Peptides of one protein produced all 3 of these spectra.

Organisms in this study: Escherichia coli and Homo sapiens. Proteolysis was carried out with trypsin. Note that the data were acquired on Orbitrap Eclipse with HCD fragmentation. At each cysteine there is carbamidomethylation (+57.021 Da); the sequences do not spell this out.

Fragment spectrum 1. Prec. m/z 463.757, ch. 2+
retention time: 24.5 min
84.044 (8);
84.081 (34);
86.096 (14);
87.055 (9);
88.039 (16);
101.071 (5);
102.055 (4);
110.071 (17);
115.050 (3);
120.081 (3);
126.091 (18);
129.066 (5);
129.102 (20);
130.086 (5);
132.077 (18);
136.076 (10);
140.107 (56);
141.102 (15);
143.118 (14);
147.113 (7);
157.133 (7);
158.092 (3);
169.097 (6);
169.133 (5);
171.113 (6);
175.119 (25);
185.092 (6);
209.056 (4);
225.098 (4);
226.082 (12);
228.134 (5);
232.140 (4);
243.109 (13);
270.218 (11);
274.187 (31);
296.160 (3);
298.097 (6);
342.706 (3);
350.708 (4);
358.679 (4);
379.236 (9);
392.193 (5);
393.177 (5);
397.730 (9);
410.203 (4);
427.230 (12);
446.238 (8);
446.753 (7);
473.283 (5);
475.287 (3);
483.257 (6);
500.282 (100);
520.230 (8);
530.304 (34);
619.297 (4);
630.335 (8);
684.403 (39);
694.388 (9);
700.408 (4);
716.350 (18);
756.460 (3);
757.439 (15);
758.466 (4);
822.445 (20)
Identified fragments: y4 (500.282); y5 (684.403); y2 (274.187); y1 (175.119); b2 (243.109); b2-NH3 (226.082); b3 (427.230); a1 (87.055); y6-H2O++ (397.730); immonium E-H2O (84.044); y4-NH3 (483.257); immonium Q (101.071); b3-NH3 (410.203); b2-H2O (225.098); immonium E (102.055); y1-NH3 (158.092); y5++ (342.706)
ID: NQK[+56.0262]PEVR
Estimated confidence: 90%

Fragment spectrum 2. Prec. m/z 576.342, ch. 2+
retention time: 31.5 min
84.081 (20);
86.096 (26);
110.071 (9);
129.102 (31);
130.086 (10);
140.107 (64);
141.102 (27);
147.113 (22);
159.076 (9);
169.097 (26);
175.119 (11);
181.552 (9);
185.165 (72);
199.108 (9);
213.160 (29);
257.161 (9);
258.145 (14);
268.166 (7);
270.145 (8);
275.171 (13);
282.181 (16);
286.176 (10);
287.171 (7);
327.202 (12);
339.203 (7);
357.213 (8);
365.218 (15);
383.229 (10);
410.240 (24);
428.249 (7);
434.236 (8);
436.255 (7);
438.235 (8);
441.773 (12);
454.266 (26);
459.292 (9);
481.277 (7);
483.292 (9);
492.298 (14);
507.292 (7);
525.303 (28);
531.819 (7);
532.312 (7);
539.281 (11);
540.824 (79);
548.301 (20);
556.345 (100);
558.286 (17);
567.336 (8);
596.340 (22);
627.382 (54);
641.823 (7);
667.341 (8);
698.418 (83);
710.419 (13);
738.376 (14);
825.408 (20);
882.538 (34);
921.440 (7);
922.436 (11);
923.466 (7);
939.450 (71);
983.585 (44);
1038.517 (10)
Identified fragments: y4 (556.345); y6 (698.418); y9++ (540.824); y5 (627.382); y8 (983.585); y7 (882.538); y1-H2O (129.102); b5 (525.303); a2 (141.102); b4 (454.266); b2 (169.097); int PK[+56.0262]Q (410.240); b6 (596.340); y1 (147.113); immonium K-NH3 (84.081); int PK[+56.0262] (282.181); int PTK[+56.0262]-H2O (365.218); y2-NH3 (258.145); y8++ (492.298); y2 (275.171); int K[+56.0262]AA (327.202); y7++ (441.773); int PTK[+56.0262] (383.229); y1-NH3 (130.086); int TK[+56.0262] (286.176); y3 (459.292); y8-H2O++ (483.292); y2-H2O (257.161); int PT (199.108); b3 (270.145); int TK[+56.0262]A (357.213); precursor-H2O++ (567.336); b4-H2O (436.255); int TK[+56.0262]-H2O (268.166); b5-H2O (507.292); int APK[+56.0262]Q (481.277); y9-H2O++ (531.819); int TK[+56.0262]AA (428.249); y9-NH3++ (532.312); int TK[+56.0262]A-H2O (339.203)
ID: APTK[+56.0262]AAPK[+56.0262]QK
Estimated confidence: 90%

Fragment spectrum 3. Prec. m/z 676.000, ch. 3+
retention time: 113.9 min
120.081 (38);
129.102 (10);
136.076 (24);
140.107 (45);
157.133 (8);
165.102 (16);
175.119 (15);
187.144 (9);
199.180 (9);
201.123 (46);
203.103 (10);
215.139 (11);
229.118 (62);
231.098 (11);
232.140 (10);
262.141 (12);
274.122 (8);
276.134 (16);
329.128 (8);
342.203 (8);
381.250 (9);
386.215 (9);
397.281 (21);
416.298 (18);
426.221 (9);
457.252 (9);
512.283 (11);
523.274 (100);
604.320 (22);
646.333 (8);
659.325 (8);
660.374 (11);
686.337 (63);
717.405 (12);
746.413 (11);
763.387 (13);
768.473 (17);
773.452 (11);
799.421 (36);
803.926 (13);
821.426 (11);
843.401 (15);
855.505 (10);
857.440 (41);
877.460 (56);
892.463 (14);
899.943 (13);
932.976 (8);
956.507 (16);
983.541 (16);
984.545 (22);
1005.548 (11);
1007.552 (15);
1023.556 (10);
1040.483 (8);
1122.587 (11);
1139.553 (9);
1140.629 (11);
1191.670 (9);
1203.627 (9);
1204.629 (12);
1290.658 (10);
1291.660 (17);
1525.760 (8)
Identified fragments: y5 (523.274); y6 (686.337); b2 (229.118); a2 (201.123); immonium F (120.081); y7 (799.421); immonium Y (136.076); y8 (983.541); y1 (175.119); y5++ (262.141); y10 isotope (1204.629); y2 (232.140); y11 (1290.658); y10 (1203.627); y4 (426.221); b3 (342.203)
ID: VELCSFSGYK[+56.0262]IYPGHGR
Estimated confidence: 90%

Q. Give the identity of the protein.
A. Large ribosomal subunit protein eL24 (RPL24, P83731, Homo sapiens).

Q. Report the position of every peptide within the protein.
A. VELCSFSGYKIYPGHGR (3-19), NQKPEVR (95-101), APTKAAPKQK (132-141).

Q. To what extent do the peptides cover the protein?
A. Out of 157 residues, 34; that is 22%.